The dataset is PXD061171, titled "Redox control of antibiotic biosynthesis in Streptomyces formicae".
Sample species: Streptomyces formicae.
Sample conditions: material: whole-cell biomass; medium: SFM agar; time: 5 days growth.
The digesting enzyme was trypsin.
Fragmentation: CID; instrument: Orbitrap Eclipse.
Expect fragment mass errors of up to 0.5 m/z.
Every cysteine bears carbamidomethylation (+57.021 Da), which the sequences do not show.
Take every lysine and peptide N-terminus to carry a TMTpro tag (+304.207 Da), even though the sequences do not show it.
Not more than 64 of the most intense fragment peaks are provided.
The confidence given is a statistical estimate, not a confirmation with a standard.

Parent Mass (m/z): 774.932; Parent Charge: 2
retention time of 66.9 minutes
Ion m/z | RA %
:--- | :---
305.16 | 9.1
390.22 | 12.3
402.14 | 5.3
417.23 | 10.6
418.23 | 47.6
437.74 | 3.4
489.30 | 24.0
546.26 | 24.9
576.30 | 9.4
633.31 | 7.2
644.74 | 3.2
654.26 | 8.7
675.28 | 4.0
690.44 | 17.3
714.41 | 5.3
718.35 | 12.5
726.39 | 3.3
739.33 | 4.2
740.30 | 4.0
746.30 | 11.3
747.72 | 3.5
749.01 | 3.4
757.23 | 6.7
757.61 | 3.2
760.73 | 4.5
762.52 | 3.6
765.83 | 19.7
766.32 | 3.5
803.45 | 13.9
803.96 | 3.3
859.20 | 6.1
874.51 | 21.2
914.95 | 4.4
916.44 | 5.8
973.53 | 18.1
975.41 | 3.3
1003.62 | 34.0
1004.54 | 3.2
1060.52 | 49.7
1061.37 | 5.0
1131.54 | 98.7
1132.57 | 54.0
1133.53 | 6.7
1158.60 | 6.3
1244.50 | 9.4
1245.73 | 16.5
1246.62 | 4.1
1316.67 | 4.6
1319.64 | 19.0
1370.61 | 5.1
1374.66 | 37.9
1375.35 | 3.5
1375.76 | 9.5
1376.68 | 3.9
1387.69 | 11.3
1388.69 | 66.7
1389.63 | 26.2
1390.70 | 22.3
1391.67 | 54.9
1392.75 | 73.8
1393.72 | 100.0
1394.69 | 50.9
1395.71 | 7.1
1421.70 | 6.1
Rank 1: LASGGLAEEIER 99%
Modified residues: only the fixed ones
Formula: C60[13C]7H114N16[15N]2O23
Explained intensity: 43%
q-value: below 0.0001
Peak assignments:
* 390.22 = a(1)
* 417.23 = y(3)
* 418.23 = b(1)
* 489.30 = b(2)
* 546.26 = y(4)
* 576.30 = b(3)
* 633.31 = b(4)
* 675.28 = y(5)
* 690.44 = b(5)
* 746.30 = y(6)
* 765.83 = precursor-H2O++
* 803.45 = b(6)
* 874.51 = b(7)
* 916.44 = y(8)
* 973.53 = y(9)
* 1003.62 = b(8)
* 1004.54 = b(8) isotope
* 1060.52 = y(10)
* 1061.37 = y(10) isotope
* 1131.54 = y(11)
* 1245.73 = b(10)
* 1246.62 = b(10) isotope
* 1374.66 = b(11)